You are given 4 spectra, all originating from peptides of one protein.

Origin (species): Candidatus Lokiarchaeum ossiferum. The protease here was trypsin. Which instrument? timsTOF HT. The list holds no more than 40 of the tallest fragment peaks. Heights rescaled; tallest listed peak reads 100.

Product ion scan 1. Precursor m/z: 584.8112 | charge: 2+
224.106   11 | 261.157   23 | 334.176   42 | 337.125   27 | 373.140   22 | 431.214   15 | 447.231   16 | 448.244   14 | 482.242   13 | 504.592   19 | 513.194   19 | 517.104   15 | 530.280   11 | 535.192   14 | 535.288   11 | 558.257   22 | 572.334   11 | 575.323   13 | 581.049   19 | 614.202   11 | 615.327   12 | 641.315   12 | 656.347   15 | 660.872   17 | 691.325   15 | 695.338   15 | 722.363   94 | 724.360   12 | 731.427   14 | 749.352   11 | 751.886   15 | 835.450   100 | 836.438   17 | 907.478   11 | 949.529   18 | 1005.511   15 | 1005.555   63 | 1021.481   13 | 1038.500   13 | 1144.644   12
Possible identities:
#1 YGIIFQWNK (0.99)
Peaks accounted for: y2+ (261.157), y3+ (447.231), y5+ (722.363), y6+ (835.450), y8+ (1005.555), b3+ (334.176)

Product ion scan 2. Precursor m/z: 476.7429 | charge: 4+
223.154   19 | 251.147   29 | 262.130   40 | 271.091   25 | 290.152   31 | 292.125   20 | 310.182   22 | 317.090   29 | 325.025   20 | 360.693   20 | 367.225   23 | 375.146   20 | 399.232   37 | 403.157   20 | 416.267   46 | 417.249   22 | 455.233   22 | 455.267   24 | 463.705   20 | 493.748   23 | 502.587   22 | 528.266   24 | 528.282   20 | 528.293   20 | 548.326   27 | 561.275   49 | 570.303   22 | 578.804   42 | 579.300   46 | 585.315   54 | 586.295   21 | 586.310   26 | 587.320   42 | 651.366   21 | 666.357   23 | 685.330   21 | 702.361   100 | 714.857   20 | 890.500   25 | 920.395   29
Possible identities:
#1 LREWYGLHFPELTDK (0.98)
Peaks accounted for: y6+ (702.361), y8++ (493.748), y10++ (578.804), y12+++ (502.587), b3+ (399.232), b4+ (585.315), b8++ (528.282), b11++ (714.857), y6-NH3+ (685.330)

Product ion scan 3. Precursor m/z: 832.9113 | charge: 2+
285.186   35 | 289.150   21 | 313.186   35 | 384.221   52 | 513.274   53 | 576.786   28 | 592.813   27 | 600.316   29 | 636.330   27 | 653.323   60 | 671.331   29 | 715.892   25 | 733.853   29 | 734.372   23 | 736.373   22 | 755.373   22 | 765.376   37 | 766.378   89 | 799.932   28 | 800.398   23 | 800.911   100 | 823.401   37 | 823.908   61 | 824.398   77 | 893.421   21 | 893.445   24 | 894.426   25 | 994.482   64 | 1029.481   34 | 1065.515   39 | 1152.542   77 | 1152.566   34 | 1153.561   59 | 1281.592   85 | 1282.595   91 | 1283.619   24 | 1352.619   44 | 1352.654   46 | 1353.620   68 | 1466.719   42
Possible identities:
#1 AQIAESATQEDFQVK (0.99)
Peaks accounted for: y5+ (636.330), y6+ (765.376), y7+ (893.445), y8+ (994.482), y9+ (1065.515), y10+ (1152.542), y10++ (576.786), y11+ (1281.592), y12+ (1352.619), b3+ (313.186), b4+ (384.221), b5+ (513.274), b7+ (671.331), b10+ (1029.481), b7-H2O+ (653.323), prec-H2O++ (823.908), prec-NH3++ (824.398), y11+ 13C (1282.595), y12+ 13C (1353.620)

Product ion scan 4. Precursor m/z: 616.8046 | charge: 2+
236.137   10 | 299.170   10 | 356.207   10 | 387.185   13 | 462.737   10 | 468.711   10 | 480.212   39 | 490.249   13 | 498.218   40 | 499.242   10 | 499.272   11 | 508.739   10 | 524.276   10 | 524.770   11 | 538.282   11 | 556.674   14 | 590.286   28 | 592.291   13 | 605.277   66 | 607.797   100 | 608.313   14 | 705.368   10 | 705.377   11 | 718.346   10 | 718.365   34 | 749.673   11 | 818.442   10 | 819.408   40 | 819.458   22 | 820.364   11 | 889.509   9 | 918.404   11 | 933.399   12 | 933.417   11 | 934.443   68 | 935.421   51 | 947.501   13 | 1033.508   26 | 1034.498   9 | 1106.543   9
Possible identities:
#1 QAVDTIDDLDK (0.99)
Peaks accounted for: y4+ (490.249), y5+ (605.277), y6+ (718.365), y7+ (819.408), y8+ (934.443), y9+ (1033.508), b3+ (299.170), y9-NH3++ (508.739), b5-NH3+ (498.218), prec-H2O++ (607.797), AVDT internal (387.185)

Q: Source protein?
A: Nop domain-containing protein (NEF87_002250, A0ABY6HRD7).

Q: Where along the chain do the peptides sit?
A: AQIAESATQEDFQVK (131-145), QAVDTIDDLDK (146-156), LREWYGLHFPELTDK (165-179), YGIIFQWNK (323-331).

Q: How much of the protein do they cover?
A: Of the 481 residues in the protein, the peptides cover 50, or 10%.